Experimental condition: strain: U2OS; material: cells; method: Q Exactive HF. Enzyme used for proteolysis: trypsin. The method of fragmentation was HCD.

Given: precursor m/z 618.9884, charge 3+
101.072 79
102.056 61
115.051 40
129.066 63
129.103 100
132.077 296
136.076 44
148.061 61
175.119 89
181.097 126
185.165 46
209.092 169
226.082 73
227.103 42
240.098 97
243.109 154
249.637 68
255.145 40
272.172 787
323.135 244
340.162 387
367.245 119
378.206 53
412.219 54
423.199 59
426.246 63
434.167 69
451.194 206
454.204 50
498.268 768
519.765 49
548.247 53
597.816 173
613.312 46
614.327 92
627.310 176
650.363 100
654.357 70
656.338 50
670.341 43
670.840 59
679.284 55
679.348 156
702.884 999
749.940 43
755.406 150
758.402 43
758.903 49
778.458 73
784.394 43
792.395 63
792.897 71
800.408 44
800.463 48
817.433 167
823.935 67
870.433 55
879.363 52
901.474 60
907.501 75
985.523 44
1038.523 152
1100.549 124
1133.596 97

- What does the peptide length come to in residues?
  Number of residues: 16.

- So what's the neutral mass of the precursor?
  (m/z − 1.00728) × 3 = 1853.943 Da.

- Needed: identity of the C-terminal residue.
  Arginine, R.

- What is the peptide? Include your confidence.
  [Gln->pyro-Glu]-QPNQPLRPADKEPEPR
Probability: 99%

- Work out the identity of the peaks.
  imm Q at 101.072, imm E at 102.056, y1 at 175.119, a2 at 181.097, b2 at 209.092, internal-EP at 227.103, internal-NQ at 243.109, y4²⁺ at 249.637, y2-NH3 at 255.145, y2 at 272.172, b3 at 323.135, internal-PNQ at 340.162, internal-PLR at 367.245, y6²⁺ at 378.206, internal-PADK at 412.219, a4 at 423.199, b4-NH3 at 434.167, b4 at 451.194, y4 at 498.268, y9²⁺ at 519.765, b5 at 548.247, y10²⁺ at 597.816, parent-NH3³⁺ at 613.312, y5 at 627.310, internal-PLRPAD at 650.363, y11²⁺ at 654.357, b12-H2O²⁺ at 670.341, b12-NH3²⁺ at 670.840, b12²⁺ at 679.348, y12²⁺ at 702.884, y6 at 755.406, y13-NH3²⁺ at 758.402, y13-NH3²⁺ isotope at 758.903, b14²⁺ at 792.395, b14²⁺ isotope at 792.897, b7-NH3 at 800.408, b7 at 817.433, y14²⁺ at 823.935, y7 at 870.433, b9 at 985.523, y9 at 1038.523, b10 at 1100.549

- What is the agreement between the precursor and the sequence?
  The expected m/z is 618.9867, making the error +2.7 ppm.